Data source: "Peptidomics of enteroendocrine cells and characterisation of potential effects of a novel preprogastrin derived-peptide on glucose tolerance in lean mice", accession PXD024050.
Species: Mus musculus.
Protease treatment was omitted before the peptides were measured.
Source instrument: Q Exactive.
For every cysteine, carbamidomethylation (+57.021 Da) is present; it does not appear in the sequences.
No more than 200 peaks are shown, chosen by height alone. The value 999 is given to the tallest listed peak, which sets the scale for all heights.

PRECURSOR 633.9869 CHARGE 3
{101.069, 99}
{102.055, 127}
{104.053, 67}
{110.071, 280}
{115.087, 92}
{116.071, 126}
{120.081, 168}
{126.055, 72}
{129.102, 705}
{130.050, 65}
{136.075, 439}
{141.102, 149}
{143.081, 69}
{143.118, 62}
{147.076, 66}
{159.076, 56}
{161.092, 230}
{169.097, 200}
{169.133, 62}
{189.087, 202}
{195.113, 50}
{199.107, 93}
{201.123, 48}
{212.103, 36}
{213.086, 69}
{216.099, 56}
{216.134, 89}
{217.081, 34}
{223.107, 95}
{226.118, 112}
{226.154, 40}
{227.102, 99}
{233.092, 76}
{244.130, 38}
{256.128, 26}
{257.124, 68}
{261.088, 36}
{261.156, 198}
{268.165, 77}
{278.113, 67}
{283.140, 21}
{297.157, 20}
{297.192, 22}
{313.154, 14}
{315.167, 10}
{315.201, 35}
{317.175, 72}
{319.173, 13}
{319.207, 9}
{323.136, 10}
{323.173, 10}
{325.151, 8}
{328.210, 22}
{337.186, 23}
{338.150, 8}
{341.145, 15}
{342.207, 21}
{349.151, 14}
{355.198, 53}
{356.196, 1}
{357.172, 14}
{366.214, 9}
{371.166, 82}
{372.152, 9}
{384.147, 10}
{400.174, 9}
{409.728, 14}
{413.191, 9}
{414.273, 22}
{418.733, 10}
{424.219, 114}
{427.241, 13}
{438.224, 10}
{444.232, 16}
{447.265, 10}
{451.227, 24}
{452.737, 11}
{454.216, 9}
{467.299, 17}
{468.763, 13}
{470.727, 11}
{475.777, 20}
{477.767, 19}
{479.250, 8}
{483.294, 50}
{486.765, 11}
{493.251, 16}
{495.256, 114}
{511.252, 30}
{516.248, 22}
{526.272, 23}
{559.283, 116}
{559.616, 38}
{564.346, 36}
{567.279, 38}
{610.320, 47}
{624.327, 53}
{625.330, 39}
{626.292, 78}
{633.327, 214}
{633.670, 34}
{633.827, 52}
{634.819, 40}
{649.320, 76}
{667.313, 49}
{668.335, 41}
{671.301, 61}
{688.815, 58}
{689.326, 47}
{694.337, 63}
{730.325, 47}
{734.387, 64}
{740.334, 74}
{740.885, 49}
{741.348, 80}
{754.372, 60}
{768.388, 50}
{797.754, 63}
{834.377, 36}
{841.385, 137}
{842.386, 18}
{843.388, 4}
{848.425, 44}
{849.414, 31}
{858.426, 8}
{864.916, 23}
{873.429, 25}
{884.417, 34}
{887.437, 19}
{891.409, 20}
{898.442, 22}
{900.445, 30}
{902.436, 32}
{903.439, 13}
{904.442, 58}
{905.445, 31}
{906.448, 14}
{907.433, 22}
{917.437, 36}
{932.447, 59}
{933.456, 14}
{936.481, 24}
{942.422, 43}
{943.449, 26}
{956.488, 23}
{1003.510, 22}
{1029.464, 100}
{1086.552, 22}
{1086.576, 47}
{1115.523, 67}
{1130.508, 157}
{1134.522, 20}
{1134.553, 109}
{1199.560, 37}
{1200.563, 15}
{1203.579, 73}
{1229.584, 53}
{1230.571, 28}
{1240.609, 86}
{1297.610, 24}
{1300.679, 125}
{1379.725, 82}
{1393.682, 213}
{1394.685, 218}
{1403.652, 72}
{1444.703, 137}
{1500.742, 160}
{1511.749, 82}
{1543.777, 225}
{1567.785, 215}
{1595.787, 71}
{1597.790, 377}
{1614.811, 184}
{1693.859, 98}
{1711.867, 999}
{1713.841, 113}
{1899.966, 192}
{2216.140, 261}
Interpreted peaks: 261.156 is y2+ +NK, 424.219 is y3+ +Y, 495.256 is y4+ +A, 626.292 is y5+ +M, 740.334 is y6+ +N, 841.385 is y7+ +T, 942.422 is y8+ +T, 1029.464 is y9+ +S, 1130.508 is y10+ +T, 1229.584 is y11+ +V, 1444.703 is y13+ +SK, 1543.777 is y14+ +V, 1614.811 is y15+ +A, 1711.867 is y16+ +P, 189.087 is b2+ +TS, 357.172 is b4+ +PA, 129.102 is y1-H2O+, 244.130 is y2-NH3+, 1597.790 is y15-NH3+, 1693.859 is y16-H2O+, 427.241 is b9-H2O++, 694.337 is b14-H2O++, 161.092 is a2+, 256.128 is int. SPA, 268.165 is int. PAV, 297.192 is int. VSK-H2O, 315.201 is int. VSK, 349.151 is int. AYN, 355.198 is int. SPAV, 414.273 is int. VSKV, 483.294 is int. PAVSK, 104.053 is immonium M, 136.075 is immonium Y, 842.386 is y7+ isotope, 843.388 is y7+ 2nd isotope
Putative peptide: TSPAVSKVTSTTNMAYNK (0.99)
Calculated monoisotopic mass: 1898.9408 Da
Precursor error: -1.0 ppm
Share of listed intensity explained: 40%
Bonds covered: 14 of 17
Precursor neutral mass: 1898.939 Da